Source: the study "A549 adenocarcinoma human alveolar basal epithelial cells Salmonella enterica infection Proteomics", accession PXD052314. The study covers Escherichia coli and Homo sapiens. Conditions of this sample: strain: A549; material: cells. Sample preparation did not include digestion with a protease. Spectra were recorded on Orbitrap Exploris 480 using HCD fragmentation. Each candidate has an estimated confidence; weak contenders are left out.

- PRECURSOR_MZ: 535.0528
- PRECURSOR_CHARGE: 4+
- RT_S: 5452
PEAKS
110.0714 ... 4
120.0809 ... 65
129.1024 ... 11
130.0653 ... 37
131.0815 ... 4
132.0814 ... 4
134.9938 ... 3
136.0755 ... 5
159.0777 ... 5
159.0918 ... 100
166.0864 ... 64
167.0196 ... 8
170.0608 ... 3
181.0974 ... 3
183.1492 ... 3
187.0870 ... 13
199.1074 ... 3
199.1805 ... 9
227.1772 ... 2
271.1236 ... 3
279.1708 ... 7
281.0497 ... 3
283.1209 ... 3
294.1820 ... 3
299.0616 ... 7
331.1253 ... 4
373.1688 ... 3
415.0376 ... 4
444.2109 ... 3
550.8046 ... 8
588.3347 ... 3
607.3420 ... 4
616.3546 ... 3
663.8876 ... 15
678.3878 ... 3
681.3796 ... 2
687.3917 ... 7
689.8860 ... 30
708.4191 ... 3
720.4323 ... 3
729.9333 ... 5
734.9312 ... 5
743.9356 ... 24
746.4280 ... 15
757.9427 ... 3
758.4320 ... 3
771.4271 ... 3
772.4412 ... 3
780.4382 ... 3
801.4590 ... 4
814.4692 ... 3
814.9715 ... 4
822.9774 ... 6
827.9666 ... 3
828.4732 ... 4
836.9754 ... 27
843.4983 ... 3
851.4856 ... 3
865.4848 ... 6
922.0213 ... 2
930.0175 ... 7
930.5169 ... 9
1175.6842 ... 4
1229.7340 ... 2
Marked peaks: 166.09 = y1, 279.17 = y2, 159.08 = b2, 331.13 = b4, 444.21 = b5, 771.43 = b8, 1175.68 = b11, 588.33 = b11^2, 687.39 = b13^2, 743.94 = b14^2, 836.98 = b15^2, 930.02 = b16^2, 678.39 = b13-H2O^2, 734.93 = b14-H2O^2, 827.97 = b15-H2O^2, 828.47 = b15-NH3^2, 131.08 = a2, 181.10 = int(PT-H2O), 199.11 = int(PT), 373.17 = int(WW), 120.08 = Imm-F, 136.08 = Imm-Y, 159.09 = Imm-W, 930.52 = b16^2 iso1
Possible identities:
- ASGDLAKKKIYPTIWWLF	0.99
Elemental formula: C106H157N23O24 | Matched intensity: 59% | Bonds covered: 10 of 17 | Source protein: Glucose-6-phosphate 1-dehydrogenase (G6PD, P11413) | Location: 39-56